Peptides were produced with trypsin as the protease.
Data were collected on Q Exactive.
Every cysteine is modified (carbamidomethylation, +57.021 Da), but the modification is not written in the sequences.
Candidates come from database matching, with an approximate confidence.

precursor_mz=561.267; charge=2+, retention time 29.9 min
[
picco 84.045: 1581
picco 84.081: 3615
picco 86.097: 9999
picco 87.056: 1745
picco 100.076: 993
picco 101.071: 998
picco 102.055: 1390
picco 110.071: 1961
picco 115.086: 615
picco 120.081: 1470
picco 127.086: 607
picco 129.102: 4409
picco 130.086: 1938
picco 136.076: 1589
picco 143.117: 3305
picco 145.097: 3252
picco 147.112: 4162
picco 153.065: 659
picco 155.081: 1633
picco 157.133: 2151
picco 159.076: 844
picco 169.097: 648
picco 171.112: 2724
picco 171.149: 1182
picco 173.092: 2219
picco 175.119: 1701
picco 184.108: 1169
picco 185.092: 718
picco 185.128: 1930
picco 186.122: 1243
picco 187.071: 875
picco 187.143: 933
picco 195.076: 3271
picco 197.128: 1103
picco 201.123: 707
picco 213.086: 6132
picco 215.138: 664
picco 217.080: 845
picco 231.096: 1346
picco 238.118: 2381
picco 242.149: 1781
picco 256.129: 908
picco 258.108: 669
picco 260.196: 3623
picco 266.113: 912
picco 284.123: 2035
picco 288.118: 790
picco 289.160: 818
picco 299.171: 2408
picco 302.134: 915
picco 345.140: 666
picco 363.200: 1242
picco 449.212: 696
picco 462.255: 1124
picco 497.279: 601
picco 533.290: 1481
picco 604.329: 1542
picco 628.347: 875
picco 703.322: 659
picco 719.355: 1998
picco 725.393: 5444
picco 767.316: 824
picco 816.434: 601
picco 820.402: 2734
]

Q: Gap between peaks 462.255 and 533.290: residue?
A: Measured gap 71.035 versus residue mass 71.037: a match to alanine (A).

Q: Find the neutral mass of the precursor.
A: Applying (m/z − 1.00728) × 2 yields 1120.519 Da.

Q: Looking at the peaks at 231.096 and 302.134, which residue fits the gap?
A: Subtraction gives 71.038, which matches the residue mass of alanine (A) (71.037).

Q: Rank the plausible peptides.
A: (ac)-STATDAASDIK
Probability: 99%

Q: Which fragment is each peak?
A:
- 84.081: K-NH3 immonium
- 86.097: L/I immonium
- 102.055: a1
- 129.102: y1-H2O
- 130.086: y1-NH3
- 147.112: y1
- 213.086: b2-H2O
- 231.096: b2
- 258.108: DAA internal
- 260.196: y2
- 284.123: b3-H2O
- 288.118: ATD internal
- 302.134: b3
- 345.140: DAAS internal
- 462.255: y4
- 533.290: y5
- 604.329: y6
- 719.355: y7
- 820.402: y8

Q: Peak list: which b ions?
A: b2 and b3.

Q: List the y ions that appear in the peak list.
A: y1, y2, y4, y5, y6, y7 and y8.

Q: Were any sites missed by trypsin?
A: Zero.